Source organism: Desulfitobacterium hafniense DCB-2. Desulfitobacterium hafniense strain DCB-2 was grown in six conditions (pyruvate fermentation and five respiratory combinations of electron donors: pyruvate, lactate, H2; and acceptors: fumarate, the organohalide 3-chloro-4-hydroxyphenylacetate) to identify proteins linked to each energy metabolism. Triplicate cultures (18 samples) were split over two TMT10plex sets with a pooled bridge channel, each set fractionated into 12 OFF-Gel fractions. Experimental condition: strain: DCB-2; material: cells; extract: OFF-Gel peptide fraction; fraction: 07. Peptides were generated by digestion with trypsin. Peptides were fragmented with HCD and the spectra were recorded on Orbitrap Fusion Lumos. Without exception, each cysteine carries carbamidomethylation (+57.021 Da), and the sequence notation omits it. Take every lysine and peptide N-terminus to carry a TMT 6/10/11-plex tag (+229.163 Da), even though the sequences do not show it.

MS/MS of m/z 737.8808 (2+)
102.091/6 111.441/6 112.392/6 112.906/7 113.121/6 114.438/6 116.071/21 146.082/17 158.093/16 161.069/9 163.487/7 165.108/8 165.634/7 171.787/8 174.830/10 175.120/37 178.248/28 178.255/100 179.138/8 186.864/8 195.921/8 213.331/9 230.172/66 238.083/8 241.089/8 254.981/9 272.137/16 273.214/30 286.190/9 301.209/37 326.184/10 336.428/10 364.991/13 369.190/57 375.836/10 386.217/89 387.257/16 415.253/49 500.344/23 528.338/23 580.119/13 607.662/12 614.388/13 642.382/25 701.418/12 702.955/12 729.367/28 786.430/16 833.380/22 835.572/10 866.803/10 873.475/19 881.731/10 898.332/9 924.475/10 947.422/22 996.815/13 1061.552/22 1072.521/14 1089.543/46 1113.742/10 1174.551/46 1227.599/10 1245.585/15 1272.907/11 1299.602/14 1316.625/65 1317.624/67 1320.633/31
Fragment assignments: y1-NH3 = 158.093, y1 = 175.120, cleaved tag = 230.172, y2-NH3 = 272.137, a1 = 273.214, b1 = 301.209, y3-NH3 = 369.190, y3 = 386.217, a2 = 387.257, b2 = 415.253, a3 = 500.344, b3 = 528.338, a4 = 614.388, b4 = 642.382, precursor-NH3²⁺ = 729.367, b6 = 786.430, y8 = 833.380, b7 = 873.475, y9 = 947.422, a9 = 1061.552, b9-NH3 = 1072.521, b9 = 1089.543, y11 = 1174.551
Leading candidate: ANINSGSSEPNR
Confidence: 0.99
PTMs: only the fixed ones | Calculated mass: 1473.7375 Da | Precursor mass error: +6.5 ppm | Intensity explained: 51% | Protein's organism: Desulfitobacterium hafniense | Neutral mass: 1473.747 Da | Specificity: one end was not made by the enzyme